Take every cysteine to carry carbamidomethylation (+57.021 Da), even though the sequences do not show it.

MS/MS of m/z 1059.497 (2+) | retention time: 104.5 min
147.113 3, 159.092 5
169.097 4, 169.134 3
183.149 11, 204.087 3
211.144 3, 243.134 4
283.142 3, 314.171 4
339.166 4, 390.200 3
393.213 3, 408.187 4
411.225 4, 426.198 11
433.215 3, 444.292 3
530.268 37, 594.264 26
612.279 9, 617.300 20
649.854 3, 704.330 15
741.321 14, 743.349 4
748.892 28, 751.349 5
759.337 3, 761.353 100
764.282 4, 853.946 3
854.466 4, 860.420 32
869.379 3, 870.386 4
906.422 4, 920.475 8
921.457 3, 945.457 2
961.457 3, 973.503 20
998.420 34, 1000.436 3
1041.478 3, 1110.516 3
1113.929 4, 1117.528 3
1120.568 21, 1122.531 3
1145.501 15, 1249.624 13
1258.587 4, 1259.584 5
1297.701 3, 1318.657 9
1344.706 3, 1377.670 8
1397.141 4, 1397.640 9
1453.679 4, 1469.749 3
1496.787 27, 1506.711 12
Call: (pyro)-QQVSWEQEFLVGSSPGGSGR - near certain, 99%
Modified residues: cyclisation to pyroglutamate on the N-terminus
Share of listed intensity explained: 69%
Cleavages seen: 13 of 19
Protein match: Spindlin interactor and repressor of chromatin-binding protein (SPINDOC, Q9BUA3)
Location: 69-88
Taxon: Homo sapiens
Observed mass: 2116.979 Da
Stretches of unproven order: Q1-V3, G16-R20
Interpreted peaks:
147.113 3 [unknown], 159.092 5 [W immonium]
169.097 4 [unknown], 169.134 3 [unknown]
183.149 11 [unknown], 204.087 3 [unknown]
211.144 3 [unknown], 243.134 4 [unknown]
283.142 3 [unknown], 314.171 4 [unknown]
339.166 4 [b3], 390.200 3 [internal EFL]
393.213 3 [unknown], 408.187 4 [b4-H2O]
411.225 4 [unknown], 426.198 11 [b4]
433.215 3 [y5], 444.292 3 [unknown]
530.268 37 [y6], 594.264 26 [b5-H2O]
612.279 9 [b5], 617.300 20 [y7]
649.854 3 [unknown], 704.330 15 [y8]
741.321 14 [b6], 743.349 4 [y9-H2O]
748.892 28 [unknown], 751.349 5 [unknown]
759.337 3 [unknown], 761.353 100 [y9]
764.282 4 [unknown], 853.946 3 [unknown]
854.466 4 [unknown], 860.420 32 [y10]
869.379 3 [b7], 870.386 4 [unknown]
906.422 4 [unknown], 920.475 8 [unknown]
921.457 3 [unknown], 945.457 2 [unknown]
961.457 3 [unknown], 973.503 20 [y11]
998.420 34 [b8], 1000.436 3 [unknown]
1041.478 3 [unknown], 1110.516 3 [unknown]
1113.929 4 [unknown], 1117.528 3 [unknown]
1120.568 21 [y12], 1122.531 3 [unknown]
1145.501 15 [b9], 1249.624 13 [y13]
1258.587 4 [b10], 1259.584 5 [b10+i]
1297.701 3 [unknown], 1318.657 9 [unknown]
1344.706 3 [unknown], 1377.670 8 [y14]
1397.141 4 [unknown], 1397.640 9 [b12-NH3]
1453.679 4 [unknown], 1469.749 3 [unknown]
1496.787 27 [unknown], 1506.711 12 [y15]

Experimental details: Source species: Homo sapiens. The sample: strain: U2OS; treatment: untreated; time: 0 h; extract: His10-SUMO-2 conjugate purification (denaturing). Digested with trypsin. Fragmentation was done with HCD.